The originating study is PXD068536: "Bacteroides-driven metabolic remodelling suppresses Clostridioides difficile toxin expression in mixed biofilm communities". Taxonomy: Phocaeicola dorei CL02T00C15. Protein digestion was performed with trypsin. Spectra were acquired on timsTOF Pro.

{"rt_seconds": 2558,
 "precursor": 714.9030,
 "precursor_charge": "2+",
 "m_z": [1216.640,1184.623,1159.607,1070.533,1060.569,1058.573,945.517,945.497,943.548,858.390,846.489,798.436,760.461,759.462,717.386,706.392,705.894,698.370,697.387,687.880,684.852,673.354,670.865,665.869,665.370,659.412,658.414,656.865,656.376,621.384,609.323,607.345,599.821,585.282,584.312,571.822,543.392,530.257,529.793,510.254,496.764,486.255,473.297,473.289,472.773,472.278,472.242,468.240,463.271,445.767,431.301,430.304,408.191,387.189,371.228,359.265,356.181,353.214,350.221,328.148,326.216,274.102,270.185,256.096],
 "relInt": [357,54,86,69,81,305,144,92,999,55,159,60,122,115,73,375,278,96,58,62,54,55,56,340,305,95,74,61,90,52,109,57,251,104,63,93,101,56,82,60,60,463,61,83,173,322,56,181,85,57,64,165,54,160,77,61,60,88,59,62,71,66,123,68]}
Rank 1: VIGTDPSTDLALVK
Confidence in the match: 0.99
Calculated mass: 1427.7872 Da | Mass error: +3.0 ppm | Share of listed intensity explained: 67% | Precursor neutral mass: 1427.791 Da
Interpreted peaks: 270.185 b3, 274.102 internal GTD, 353.214 b4-18, 359.265 y3, 371.228 b4, 387.189 internal IGTD, 430.304 y4, 463.271 y9-18^2+, 468.240 b5-18, 472.278 y9^2+, 486.255 b5, 529.793 y10^2+, 543.392 y5, 599.821 y12-18^2+, 656.865 y13-17^2+, 658.414 y6, 665.370 y13^2+, 665.869 y13^2+ isotope, 705.894 parent-18^2+, 706.392 parent-17^2+, 759.462 y7, 846.489 y8, 943.548 y9, 1058.573 y10, 1070.533 b11, 1159.607 y11, 1216.640 y12